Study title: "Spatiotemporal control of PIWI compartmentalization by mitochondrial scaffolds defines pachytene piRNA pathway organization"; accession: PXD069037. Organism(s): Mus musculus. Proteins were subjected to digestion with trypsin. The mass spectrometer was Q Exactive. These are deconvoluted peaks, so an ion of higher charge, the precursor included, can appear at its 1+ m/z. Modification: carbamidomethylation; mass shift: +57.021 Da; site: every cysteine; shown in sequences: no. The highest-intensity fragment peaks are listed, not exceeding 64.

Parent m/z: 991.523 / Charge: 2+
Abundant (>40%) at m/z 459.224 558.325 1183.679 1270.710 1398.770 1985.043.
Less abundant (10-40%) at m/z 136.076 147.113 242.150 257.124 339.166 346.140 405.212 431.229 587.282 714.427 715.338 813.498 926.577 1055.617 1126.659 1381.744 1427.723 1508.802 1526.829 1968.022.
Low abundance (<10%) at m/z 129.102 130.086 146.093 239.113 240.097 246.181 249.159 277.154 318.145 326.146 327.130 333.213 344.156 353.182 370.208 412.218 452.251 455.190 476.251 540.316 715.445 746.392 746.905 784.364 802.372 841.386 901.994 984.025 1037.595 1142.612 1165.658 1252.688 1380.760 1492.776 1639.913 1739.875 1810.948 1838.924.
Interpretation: DVQLVQ[Deamidated]SGPELEKPGASVK
How sure: moderate
Alternatives: none
Precursor neutral mass: 1981.031 Da
Peaks accounted for:
129.102,y1-H2O
130.086,y1-NH3
147.113,y1
246.181,y2
333.213,y3
540.316,y6-H2O
558.325,y6
1508.802,y15-H2O